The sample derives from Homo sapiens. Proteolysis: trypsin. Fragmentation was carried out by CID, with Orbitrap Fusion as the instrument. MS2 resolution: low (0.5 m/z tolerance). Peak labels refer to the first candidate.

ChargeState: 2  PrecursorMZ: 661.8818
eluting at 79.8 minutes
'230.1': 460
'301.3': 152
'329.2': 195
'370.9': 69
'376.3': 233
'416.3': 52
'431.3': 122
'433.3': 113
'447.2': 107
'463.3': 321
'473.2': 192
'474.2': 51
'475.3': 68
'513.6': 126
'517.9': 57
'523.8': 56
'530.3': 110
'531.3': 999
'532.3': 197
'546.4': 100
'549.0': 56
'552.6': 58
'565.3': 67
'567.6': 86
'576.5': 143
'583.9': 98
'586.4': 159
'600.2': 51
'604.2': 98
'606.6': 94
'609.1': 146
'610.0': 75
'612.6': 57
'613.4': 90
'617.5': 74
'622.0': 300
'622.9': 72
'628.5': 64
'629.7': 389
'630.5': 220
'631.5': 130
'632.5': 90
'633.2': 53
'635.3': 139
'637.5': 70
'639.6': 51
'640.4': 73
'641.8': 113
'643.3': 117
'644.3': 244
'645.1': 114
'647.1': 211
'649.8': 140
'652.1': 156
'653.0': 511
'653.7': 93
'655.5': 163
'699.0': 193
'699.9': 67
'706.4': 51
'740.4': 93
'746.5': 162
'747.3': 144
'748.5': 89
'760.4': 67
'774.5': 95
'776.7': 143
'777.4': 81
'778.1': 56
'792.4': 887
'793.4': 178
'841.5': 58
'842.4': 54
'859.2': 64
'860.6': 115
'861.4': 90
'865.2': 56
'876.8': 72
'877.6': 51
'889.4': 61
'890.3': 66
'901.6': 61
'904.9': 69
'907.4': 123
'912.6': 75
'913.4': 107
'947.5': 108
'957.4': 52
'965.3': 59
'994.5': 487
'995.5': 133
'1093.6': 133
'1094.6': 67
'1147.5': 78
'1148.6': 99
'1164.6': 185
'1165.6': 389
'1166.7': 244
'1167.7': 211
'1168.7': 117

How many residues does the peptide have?
The peptide has 8 residues.

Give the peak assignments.
ion	m/z
a(1)	301.3
b(1)	329.2
y(1)	376.3
b(2)	416.3
y(2)	463.3
b(3)	531.3
b(3) 13C	532.3
y(3)	576.5
p-H2O++	653.0
y(5)-H2O	774.5
y(5)	792.4
y(5) 13C	793.4
b(6)	860.6
y(6)-H2O	889.4
y(6)	907.4
b(7)	947.5
y(7)	994.5
y(7) 13C	995.5

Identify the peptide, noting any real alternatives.
(tmt)-VSDESLSK(tmt) [confident]

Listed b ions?
b1, b2, b3, b6 and b7.